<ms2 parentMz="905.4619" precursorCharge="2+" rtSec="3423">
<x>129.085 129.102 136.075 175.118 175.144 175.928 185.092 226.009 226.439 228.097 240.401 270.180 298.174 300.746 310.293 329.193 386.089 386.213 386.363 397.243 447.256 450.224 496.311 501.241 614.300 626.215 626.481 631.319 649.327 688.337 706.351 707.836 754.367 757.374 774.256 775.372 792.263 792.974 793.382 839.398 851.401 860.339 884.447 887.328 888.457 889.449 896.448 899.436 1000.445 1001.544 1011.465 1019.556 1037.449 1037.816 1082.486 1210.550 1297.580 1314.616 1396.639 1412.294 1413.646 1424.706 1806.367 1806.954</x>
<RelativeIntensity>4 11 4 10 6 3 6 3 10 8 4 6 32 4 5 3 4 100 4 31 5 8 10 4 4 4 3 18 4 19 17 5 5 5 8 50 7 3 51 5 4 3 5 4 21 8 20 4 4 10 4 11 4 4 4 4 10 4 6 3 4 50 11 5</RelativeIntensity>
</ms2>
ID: [Acetyl]-AALVVSGAAEQGGRDGPGR (confidence 99%)
Mods: acetylation on the N-terminus; Elemental formula: C74H124N26O27; Theoretical neutral mass: 1808.9129 Da; Precursor mass error: -2.0 ppm; Share of listed intensity explained: 46%; Backbone bonds with an ion: 10 of 18; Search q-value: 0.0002; Taxon: Homo sapiens; Order taken from the database: A1-A2, G7-E10, Q11-R14, P17-G18
Ion assignments: 175.12 y1 +R, 329.19 y3 +PG, 386.21 y4 +G, 501.24 y5 +D, 899.44 y9, 450.22 y9²⁺, 614.30 y13²⁺, 1314.62 y14 +S, 185.09 b2 +[Acetyl]-AA, 298.17 b3 +L, 397.24 b4 +V, 496.31 b5 +V, 1424.71 b15, 754.37 y8-NH3, 1011.47 y10-NH3, 1082.49 y11-NH3, 1210.55 y13-NH3, 1297.58 y14-NH3, 1396.64 y15-NH3, 270.18 a3, 896.45 p-H2O²⁺

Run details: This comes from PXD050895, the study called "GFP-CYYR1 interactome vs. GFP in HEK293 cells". Organism: Homo sapiens. Recorded for this sample: strain: HEK293; material: cell lysate; extract: GFP-Trap affinity pull-down. Cleavage enzyme: trypsin. Fragmentation: HCD; instrument: Q Exactive HF-X.